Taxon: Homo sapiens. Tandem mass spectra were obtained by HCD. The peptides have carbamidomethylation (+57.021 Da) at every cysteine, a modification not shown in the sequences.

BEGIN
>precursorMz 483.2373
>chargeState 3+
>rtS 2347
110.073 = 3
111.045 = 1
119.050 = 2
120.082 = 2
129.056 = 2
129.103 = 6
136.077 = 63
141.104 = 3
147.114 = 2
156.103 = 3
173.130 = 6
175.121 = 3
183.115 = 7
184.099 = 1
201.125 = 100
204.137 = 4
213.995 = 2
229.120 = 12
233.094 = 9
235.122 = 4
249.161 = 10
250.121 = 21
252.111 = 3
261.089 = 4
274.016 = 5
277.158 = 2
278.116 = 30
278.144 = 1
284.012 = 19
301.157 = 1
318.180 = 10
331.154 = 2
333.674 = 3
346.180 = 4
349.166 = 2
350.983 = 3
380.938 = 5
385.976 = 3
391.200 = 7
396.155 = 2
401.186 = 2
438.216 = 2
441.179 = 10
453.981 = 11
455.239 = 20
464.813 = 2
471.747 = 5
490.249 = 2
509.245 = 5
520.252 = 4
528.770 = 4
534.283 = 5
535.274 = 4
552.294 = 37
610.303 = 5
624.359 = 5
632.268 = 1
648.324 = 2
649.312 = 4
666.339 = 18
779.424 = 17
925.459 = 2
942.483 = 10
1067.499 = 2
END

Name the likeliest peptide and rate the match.
  DLYNYINPHNGK 90%

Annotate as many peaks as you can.
- H immonium, 110.073
- y1-H2O, 129.103
- Y immonium, 136.077
- y1, 147.114
- a2, 201.125
- y2, 204.137
- b2, 229.120
- internal PH, 235.122
- internal LY-CO, 249.161
- internal YN-CO, 250.121
- internal HN, 252.111
- internal LY, 277.158
- internal YN, 278.116
- y3-NH3, 301.157
- y3, 318.180
- y6 2+, 333.674
- internal NPH, 349.166
- internal LYN, 391.200
- y4-NH3, 438.216
- internal YNY, 441.179
- y4, 455.239
- y8 2+, 471.747
- y9-NH3 2+, 520.252
- y9 2+, 528.770
- y5, 552.294
- y10 2+, 610.303
- y6-NH3, 649.312
- y6, 666.339
- y7, 779.424
- y8-NH3, 925.459
- y8, 942.483

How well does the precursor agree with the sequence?
Error in ppm: +0.6 (calculated m/z 483.2370).